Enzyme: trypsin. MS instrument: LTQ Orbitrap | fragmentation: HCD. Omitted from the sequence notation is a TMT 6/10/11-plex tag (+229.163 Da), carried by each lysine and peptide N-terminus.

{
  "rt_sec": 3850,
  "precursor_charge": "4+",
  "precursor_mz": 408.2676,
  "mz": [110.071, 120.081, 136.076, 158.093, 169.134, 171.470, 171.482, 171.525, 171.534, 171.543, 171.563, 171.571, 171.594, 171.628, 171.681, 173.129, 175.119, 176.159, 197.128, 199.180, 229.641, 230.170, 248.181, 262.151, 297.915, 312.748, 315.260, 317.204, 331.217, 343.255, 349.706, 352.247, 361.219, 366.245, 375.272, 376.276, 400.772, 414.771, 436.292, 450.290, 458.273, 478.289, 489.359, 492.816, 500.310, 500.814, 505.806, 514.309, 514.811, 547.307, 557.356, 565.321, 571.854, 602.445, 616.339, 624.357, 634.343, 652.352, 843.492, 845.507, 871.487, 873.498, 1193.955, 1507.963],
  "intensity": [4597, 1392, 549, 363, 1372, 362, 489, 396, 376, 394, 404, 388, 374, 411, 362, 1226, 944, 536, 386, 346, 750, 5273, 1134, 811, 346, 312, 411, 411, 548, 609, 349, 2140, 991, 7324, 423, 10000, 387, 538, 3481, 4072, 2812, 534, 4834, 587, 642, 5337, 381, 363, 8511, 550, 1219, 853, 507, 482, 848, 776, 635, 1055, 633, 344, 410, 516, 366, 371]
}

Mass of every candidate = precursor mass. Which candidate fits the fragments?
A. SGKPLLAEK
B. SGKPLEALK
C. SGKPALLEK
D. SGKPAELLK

SGKPAELLK, choice D.

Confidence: firm
Explained peaks: 230.170 -> intact tag | 317.204 -> b1 | 366.245 -> b3^2 | 376.276 -> y1 | 414.771 -> b4^2 | 450.290 -> b5^2 | 489.359 -> y2 | 505.806 -> b6-18^2 | 514.811 -> b6^2 | 602.445 -> y3